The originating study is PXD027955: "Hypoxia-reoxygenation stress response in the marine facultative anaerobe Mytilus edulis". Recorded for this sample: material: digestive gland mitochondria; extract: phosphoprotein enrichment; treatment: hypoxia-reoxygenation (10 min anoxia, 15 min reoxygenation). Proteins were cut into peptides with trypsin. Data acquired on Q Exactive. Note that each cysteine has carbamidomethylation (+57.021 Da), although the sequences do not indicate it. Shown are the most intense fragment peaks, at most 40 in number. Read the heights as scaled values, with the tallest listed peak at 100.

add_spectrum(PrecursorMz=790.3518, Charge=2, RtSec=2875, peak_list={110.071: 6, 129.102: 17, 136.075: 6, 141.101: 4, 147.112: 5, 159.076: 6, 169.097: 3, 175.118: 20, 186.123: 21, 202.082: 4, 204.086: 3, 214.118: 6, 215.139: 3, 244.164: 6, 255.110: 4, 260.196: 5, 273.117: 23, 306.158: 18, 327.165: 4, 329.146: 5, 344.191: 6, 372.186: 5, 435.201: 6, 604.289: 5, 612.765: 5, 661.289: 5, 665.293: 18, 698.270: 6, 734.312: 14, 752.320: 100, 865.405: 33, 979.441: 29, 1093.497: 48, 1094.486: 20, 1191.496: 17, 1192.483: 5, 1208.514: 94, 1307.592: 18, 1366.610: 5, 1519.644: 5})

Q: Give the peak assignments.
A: y1 = 175.118 | y2 = 306.158 | y3 = 435.201 | y5 = 665.293 | y6 = 752.320 | y7 = 865.405 | y8 = 979.441 | y9 = 1093.497 | y10 = 1208.514 | y11 = 1307.592 | b2 = 159.076 | b3 = 273.117 | b4 = 372.186 | y6-18 = 734.312 | y10-17 = 1191.496 | b3-18 = 255.110 | b7-17 = 698.270 | a4 = 344.191 | int(NV-28) = 186.123 | int(SN) = 202.082 | int(NV) = 214.118 | int(NVD) = 329.146

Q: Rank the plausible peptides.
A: ASNVDNNISTEEMR
Certainty: secure, 99%
Other contenders: n/a

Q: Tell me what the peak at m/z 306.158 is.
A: At m/z 306.158: y2, corresponding to the last 2 residues (MR), charge 1+.